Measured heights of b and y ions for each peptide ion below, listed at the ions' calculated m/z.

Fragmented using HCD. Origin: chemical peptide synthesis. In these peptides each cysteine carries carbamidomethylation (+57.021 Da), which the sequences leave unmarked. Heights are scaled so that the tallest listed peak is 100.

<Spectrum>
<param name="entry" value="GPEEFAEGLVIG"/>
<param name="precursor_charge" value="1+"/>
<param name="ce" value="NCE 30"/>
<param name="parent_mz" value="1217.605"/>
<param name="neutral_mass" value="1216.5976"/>
<ms2>
  <Peak mz="155.08" intensity="21" annotation="b(2)"/>
  <Peak mz="284.12" intensity="78" annotation="b(3)"/>
  <Peak mz="288.19" intensity="4" annotation="y(3)"/>
  <Peak mz="413.17" intensity="99" annotation="b(4)"/>
  <Peak mz="560.24" intensity="54" annotation="b(5)"/>
  <Peak mz="631.27" intensity="51" annotation="b(6)"/>
  <Peak mz="760.31" intensity="63" annotation="b(7)"/>
  <Peak mz="817.34" intensity="48" annotation="b(8)"/>
  <Peak mz="930.42" intensity="100" annotation="b(9)"/>
  <Peak mz="1029.49" intensity="49" annotation="b(10)"/>
  <Peak mz="1142.57" intensity="8" annotation="b(11)"/>
</ms2>
</Spectrum>

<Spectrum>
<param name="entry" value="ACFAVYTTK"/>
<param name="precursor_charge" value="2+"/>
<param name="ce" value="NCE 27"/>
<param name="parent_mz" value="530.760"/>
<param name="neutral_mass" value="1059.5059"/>
<ms2>
  <Peak mz="147.11" intensity="2" annotation="y(1)"/>
  <Peak mz="232.08" intensity="55" annotation="b(2)"/>
  <Peak mz="248.16" intensity="4" annotation="y(2)"/>
  <Peak mz="349.21" intensity="8" annotation="y(3)"/>
  <Peak mz="379.14" intensity="11" annotation="b(3)"/>
  <Peak mz="415.23" intensity="2" annotation="y(7)(2+)"/>
  <Peak mz="450.18" intensity="5" annotation="b(4)"/>
  <Peak mz="495.24" intensity="21" annotation="y(8)(2+)"/>
  <Peak mz="512.27" intensity="17" annotation="y(4)"/>
  <Peak mz="549.25" intensity="2" annotation="b(5)"/>
  <Peak mz="611.34" intensity="17" annotation="y(5)"/>
  <Peak mz="682.38" intensity="42" annotation="y(6)"/>
  <Peak mz="829.45" intensity="100" annotation="y(7)"/>
  <Peak mz="989.48" intensity="2" annotation="y(8)"/>
</ms2>
</Spectrum>

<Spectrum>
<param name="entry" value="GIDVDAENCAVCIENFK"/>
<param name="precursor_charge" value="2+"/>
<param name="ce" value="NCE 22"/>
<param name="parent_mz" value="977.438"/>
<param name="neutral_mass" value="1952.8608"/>
<ms2>
  <Peak mz="147.11" intensity="10" annotation="y(1)"/>
  <Peak mz="171.11" intensity="4" annotation="b(2)"/>
  <Peak mz="286.14" intensity="29" annotation="b(3)"/>
  <Peak mz="294.18" intensity="14" annotation="y(2)"/>
  <Peak mz="385.21" intensity="12" annotation="b(4)"/>
  <Peak mz="408.22" intensity="30" annotation="y(3)"/>
  <Peak mz="500.24" intensity="12" annotation="b(5)"/>
  <Peak mz="537.27" intensity="51" annotation="y(4)"/>
  <Peak mz="571.27" intensity="18" annotation="b(6)"/>
  <Peak mz="650.35" intensity="20" annotation="y(5)"/>
  <Peak mz="700.31" intensity="23" annotation="b(7)"/>
  <Peak mz="785.34" intensity="3" annotation="y(13)(2+)"/>
  <Peak mz="810.38" intensity="100" annotation="y(6)"/>
  <Peak mz="814.36" intensity="12" annotation="b(8)"/>
  <Peak mz="834.87" intensity="17" annotation="y(14)(2+)"/>
  <Peak mz="892.38" intensity="15" annotation="y(15)(2+)"/>
  <Peak mz="909.45" intensity="30" annotation="y(7)"/>
  <Peak mz="974.39" intensity="18" annotation="b(9)"/>
  <Peak mz="980.49" intensity="30" annotation="y(8)"/>
  <Peak mz="1045.43" intensity="12" annotation="b(10)"/>
  <Peak mz="1140.52" intensity="31" annotation="y(9)"/>
  <Peak mz="1144.49" intensity="39" annotation="b(11)"/>
  <Peak mz="1254.56" intensity="51" annotation="y(10)"/>
  <Peak mz="1304.52" intensity="10" annotation="b(12)"/>
  <Peak mz="1383.60" intensity="32" annotation="y(11)"/>
  <Peak mz="1417.61" intensity="15" annotation="b(13)"/>
  <Peak mz="1454.64" intensity="25" annotation="y(12)"/>
  <Peak mz="1546.65" intensity="11" annotation="b(14)"/>
  <Peak mz="1569.67" intensity="36" annotation="y(13)"/>
  <Peak mz="1660.69" intensity="5" annotation="b(15)"/>
  <Peak mz="1807.76" intensity="4" annotation="b(16)"/>
</ms2>
</Spectrum>

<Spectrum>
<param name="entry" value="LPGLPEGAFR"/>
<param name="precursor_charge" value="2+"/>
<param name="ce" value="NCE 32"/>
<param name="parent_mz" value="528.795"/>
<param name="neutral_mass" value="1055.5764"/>
<ms2>
  <Peak mz="175.12" intensity="2" annotation="y(1)"/>
  <Peak mz="211.14" intensity="5" annotation="b(2)"/>
  <Peak mz="268.17" intensity="41" annotation="b(3)"/>
  <Peak mz="338.67" intensity="12" annotation="y(6)(2+)"/>
  <Peak mz="381.25" intensity="6" annotation="b(4)"/>
  <Peak mz="395.22" intensity="3" annotation="y(7)(2+)"/>
  <Peak mz="450.25" intensity="8" annotation="y(4)"/>
  <Peak mz="472.25" intensity="34" annotation="y(9)(2+)"/>
  <Peak mz="579.29" intensity="4" annotation="y(5)"/>
  <Peak mz="676.34" intensity="100" annotation="y(6)"/>
  <Peak mz="789.43" intensity="4" annotation="y(7)"/>
  <Peak mz="846.45" intensity="25" annotation="y(8)"/>
  <Peak mz="943.50" intensity="8" annotation="y(9)"/>
</ms2>
</Spectrum>

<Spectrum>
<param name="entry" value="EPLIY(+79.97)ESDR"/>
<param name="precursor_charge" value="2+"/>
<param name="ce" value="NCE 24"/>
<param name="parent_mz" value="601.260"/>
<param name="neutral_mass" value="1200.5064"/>
<ms2>
  <Peak mz="175.12" intensity="5" annotation="y(1)"/>
  <Peak mz="227.10" intensity="2" annotation="b(2)"/>
  <Peak mz="290.15" intensity="2" annotation="y(2)"/>
  <Peak mz="340.19" intensity="2" annotation="b(3)"/>
  <Peak mz="377.18" intensity="9" annotation="y(3)"/>
  <Peak mz="431.67" intensity="29" annotation="y(6)(2+)"/>
  <Peak mz="453.27" intensity="2" annotation="b(4)"/>
  <Peak mz="488.21" intensity="44" annotation="y(7)(2+)"/>
  <Peak mz="506.22" intensity="28" annotation="y(4)"/>
  <Peak mz="536.74" intensity="9" annotation="y(8)(2+)"/>
  <Peak mz="749.25" intensity="100" annotation="y(5)"/>
  <Peak mz="862.33" intensity="24" annotation="y(6)"/>
  <Peak mz="975.42" intensity="15" annotation="y(7)"/>
</ms2>
</Spectrum>

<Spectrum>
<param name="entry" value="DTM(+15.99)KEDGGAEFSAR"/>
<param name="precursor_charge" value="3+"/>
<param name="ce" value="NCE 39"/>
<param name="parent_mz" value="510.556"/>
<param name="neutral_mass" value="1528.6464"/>
<ms2>
  <Peak mz="175.12" intensity="49" annotation="y(1)"/>
  <Peak mz="217.08" intensity="8" annotation="b(2)"/>
  <Peak mz="240.63" intensity="2" annotation="y(4)(2+)"/>
  <Peak mz="246.16" intensity="17" annotation="y(2)"/>
  <Peak mz="333.19" intensity="71" annotation="y(3)"/>
  <Peak mz="364.12" intensity="2" annotation="b(3)"/>
  <Peak mz="368.64" intensity="1" annotation="b(6)(2+)"/>
  <Peak mz="480.26" intensity="100" annotation="y(4)"/>
  <Peak mz="609.30" intensity="57" annotation="y(5)"/>
  <Peak mz="621.25" intensity="2" annotation="b(5)"/>
  <Peak mz="680.34" intensity="11" annotation="y(6)"/>
  <Peak mz="737.36" intensity="5" annotation="y(7)"/>
  <Peak mz="794.38" intensity="13" annotation="y(8)"/>
  <Peak mz="850.32" intensity="2" annotation="b(8)"/>
  <Peak mz="909.41" intensity="8" annotation="y(9)"/>
  <Peak mz="1038.45" intensity="8" annotation="y(10)"/>
</ms2>
</Spectrum>

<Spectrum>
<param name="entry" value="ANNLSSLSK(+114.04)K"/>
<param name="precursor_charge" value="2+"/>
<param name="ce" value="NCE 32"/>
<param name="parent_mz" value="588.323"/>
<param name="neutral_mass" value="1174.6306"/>
<ms2>
  <Peak mz="147.11" intensity="5" annotation="y(1)"/>
  <Peak mz="186.09" intensity="33" annotation="b(2)"/>
  <Peak mz="300.13" intensity="37" annotation="b(3)"/>
  <Peak mz="389.25" intensity="11" annotation="y(2)"/>
  <Peak mz="413.21" intensity="6" annotation="b(4)"/>
  <Peak mz="476.28" intensity="24" annotation="y(3)"/>
  <Peak mz="495.78" intensity="2" annotation="y(8)(2+)"/>
  <Peak mz="500.25" intensity="2" annotation="b(5)"/>
  <Peak mz="552.80" intensity="1" annotation="y(9)(2+)"/>
  <Peak mz="589.37" intensity="13" annotation="y(4)"/>
  <Peak mz="676.40" intensity="33" annotation="y(5)"/>
  <Peak mz="763.43" intensity="100" annotation="y(6)"/>
  <Peak mz="876.51" intensity="22" annotation="y(7)"/>
  <Peak mz="990.56" intensity="16" annotation="y(8)"/>
</ms2>
</Spectrum>

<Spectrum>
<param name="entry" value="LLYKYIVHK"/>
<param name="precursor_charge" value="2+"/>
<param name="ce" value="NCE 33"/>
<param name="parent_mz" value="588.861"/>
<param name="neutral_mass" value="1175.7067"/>
<ms2>
  <Peak mz="147.11" intensity="30" annotation="y(1)"/>
  <Peak mz="227.18" intensity="73" annotation="b(2)"/>
  <Peak mz="284.17" intensity="79" annotation="y(2)"/>
  <Peak mz="383.24" intensity="38" annotation="y(3)"/>
  <Peak mz="390.24" intensity="9" annotation="b(3)"/>
  <Peak mz="394.24" intensity="17" annotation="y(6)(2+)"/>
  <Peak mz="475.78" intensity="54" annotation="y(7)(2+)"/>
  <Peak mz="496.32" intensity="24" annotation="y(4)"/>
  <Peak mz="515.81" intensity="4" annotation="b(8)(2+)"/>
  <Peak mz="518.33" intensity="7" annotation="b(4)"/>
  <Peak mz="532.32" intensity="41" annotation="y(8)(2+)"/>
  <Peak mz="659.39" intensity="100" annotation="y(5)"/>
  <Peak mz="681.40" intensity="20" annotation="b(5)"/>
  <Peak mz="787.48" intensity="58" annotation="y(6)"/>
  <Peak mz="794.48" intensity="16" annotation="b(6)"/>
  <Peak mz="893.55" intensity="22" annotation="b(7)"/>
  <Peak mz="950.55" intensity="82" annotation="y(7)"/>
  <Peak mz="1030.61" intensity="9" annotation="b(8)"/>
  <Peak mz="1063.63" intensity="10" annotation="y(8)"/>
</ms2>
</Spectrum>

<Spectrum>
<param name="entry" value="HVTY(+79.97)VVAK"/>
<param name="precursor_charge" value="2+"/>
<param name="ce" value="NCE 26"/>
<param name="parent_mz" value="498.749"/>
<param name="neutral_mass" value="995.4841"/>
<ms2>
  <Peak mz="147.11" intensity="22" annotation="y(1)"/>
  <Peak mz="218.15" intensity="21" annotation="y(2)"/>
  <Peak mz="237.13" intensity="56" annotation="b(2)"/>
  <Peak mz="317.22" intensity="4" annotation="y(3)"/>
  <Peak mz="338.18" intensity="2" annotation="b(3)"/>
  <Peak mz="390.18" intensity="1" annotation="b(6)(2+)"/>
  <Peak mz="416.29" intensity="2" annotation="y(4)"/>
  <Peak mz="430.22" intensity="1" annotation="y(7)(2+)"/>
  <Peak mz="581.21" intensity="4" annotation="b(4)"/>
  <Peak mz="659.32" intensity="4" annotation="y(5)"/>
  <Peak mz="680.28" intensity="16" annotation="b(5)"/>
  <Peak mz="760.36" intensity="100" annotation="y(6)"/>
  <Peak mz="779.35" intensity="26" annotation="b(6)"/>
  <Peak mz="850.39" intensity="19" annotation="b(7)"/>
  <Peak mz="859.43" intensity="38" annotation="y(7)"/>
</ms2>
</Spectrum>

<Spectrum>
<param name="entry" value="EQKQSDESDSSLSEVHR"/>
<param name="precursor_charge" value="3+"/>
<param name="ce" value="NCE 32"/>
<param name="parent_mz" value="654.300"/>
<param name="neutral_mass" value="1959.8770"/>
<ms2>
  <Peak mz="175.12" intensity="27" annotation="y(1)"/>
  <Peak mz="258.11" intensity="5" annotation="b(2)"/>
  <Peak mz="312.18" intensity="15" annotation="y(2)"/>
  <Peak mz="314.16" intensity="5" annotation="y(5)(2+)"/>
  <Peak mz="370.71" intensity="13" annotation="y(6)(2+)"/>
  <Peak mz="411.25" intensity="17" annotation="y(3)"/>
  <Peak mz="414.22" intensity="5" annotation="y(7)(2+)"/>
  <Peak mz="457.74" intensity="4" annotation="y(8)(2+)"/>
  <Peak mz="540.29" intensity="24" annotation="y(4)"/>
  <Peak mz="627.32" intensity="100" annotation="y(5)"/>
  <Peak mz="724.32" intensity="4" annotation="y(13)(2+)"/>
  <Peak mz="740.40" intensity="34" annotation="y(6)"/>
  <Peak mz="788.35" intensity="6" annotation="y(14)(2+)"/>
  <Peak mz="827.44" intensity="27" annotation="y(7)"/>
  <Peak mz="852.40" intensity="15" annotation="y(15)(2+)"/>
  <Peak mz="914.47" intensity="15" annotation="y(8)"/>
  <Peak mz="1029.50" intensity="5" annotation="y(9)"/>
  <Peak mz="1047.42" intensity="5" annotation="b(9)"/>
</ms2>
</Spectrum>

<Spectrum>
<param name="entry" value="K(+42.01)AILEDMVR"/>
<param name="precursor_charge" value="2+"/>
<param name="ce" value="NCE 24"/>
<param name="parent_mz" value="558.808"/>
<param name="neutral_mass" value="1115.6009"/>
<ms2>
  <Peak mz="175.12" intensity="6" annotation="y(1)"/>
  <Peak mz="242.15" intensity="64" annotation="b(2)"/>
  <Peak mz="274.19" intensity="4" annotation="y(2)"/>
  <Peak mz="355.23" intensity="62" annotation="b(3)"/>
  <Peak mz="405.23" intensity="7" annotation="y(3)"/>
  <Peak mz="438.24" intensity="1" annotation="y(7)(2+)"/>
  <Peak mz="468.32" intensity="10" annotation="b(4)"/>
  <Peak mz="520.25" intensity="14" annotation="y(4)"/>
  <Peak mz="597.36" intensity="4" annotation="b(5)"/>
  <Peak mz="649.30" intensity="39" annotation="y(5)"/>
  <Peak mz="712.39" intensity="2" annotation="b(6)"/>
  <Peak mz="762.38" intensity="87" annotation="y(6)"/>
  <Peak mz="843.43" intensity="2" annotation="b(7)"/>
  <Peak mz="875.47" intensity="100" annotation="y(7)"/>
  <Peak mz="942.50" intensity="2" annotation="b(8)"/>
  <Peak mz="946.50" intensity="23" annotation="y(8)"/>
</ms2>
</Spectrum>